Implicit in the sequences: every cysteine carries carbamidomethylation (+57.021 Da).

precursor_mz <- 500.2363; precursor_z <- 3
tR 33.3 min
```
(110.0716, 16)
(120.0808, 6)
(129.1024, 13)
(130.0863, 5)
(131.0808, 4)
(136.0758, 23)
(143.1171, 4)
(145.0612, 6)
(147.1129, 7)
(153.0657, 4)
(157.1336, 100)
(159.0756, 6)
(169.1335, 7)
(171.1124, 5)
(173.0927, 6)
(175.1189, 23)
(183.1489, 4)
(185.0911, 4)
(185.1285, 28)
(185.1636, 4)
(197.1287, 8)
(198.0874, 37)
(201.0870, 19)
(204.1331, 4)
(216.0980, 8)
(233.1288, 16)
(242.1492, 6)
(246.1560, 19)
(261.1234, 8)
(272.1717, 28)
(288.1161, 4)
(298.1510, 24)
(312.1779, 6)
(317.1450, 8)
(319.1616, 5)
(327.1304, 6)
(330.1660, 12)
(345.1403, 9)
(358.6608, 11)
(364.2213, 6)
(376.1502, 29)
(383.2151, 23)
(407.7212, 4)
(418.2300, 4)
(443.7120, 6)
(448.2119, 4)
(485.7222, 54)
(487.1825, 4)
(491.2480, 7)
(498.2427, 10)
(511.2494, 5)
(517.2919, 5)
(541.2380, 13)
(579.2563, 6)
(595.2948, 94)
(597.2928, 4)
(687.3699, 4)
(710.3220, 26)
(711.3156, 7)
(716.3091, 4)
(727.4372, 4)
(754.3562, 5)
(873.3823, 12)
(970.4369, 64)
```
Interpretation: ALGSAEPYDPDAHR
How sure: 99%
Bond coverage: 10 of 13
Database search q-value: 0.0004
Measured neutral mass: 1497.687 Da
Order not shown by the fragments: A1-L2, S4-E6
Marked peaks: 175.1189 (y1), 312.1779 (y2), 383.2151 (y3), 498.2427 (y4), 595.2948 (y5), 298.1510 (y5^2), 710.3220 (y6), 873.3823 (y7), 970.4369 (y8), 485.7222 (y8^2), 185.1285 (b2), 242.1492 (b3), 541.2380 (y9-H2O^2), 511.2494 (b6-H2O), 157.1336 (a2), 131.0808 (internal SA-CO), 143.1171 (internal LG-CO), 145.0612 (internal GS), 159.0756 (internal SA), 171.1124 (internal LG), 173.0927 (internal AE-CO), 198.0874 (internal GSA-H2O), 201.0870 (internal AE), 216.0980 (internal GSA), 233.1288 (internal PY-CO), 261.1234 (internal PY), 345.1403 (internal GSAE), 376.1502 (internal PYD), 110.0716 (imm(H)), 136.0758 (imm(Y))

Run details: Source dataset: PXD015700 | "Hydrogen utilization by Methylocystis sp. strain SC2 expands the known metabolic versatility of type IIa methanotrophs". The sample derives from Methylocystis hydrogenophila. The sample: strain: SC2; material: cells. Protein digestion was performed with trypsin. What were the spectra measured on? Q Exactive.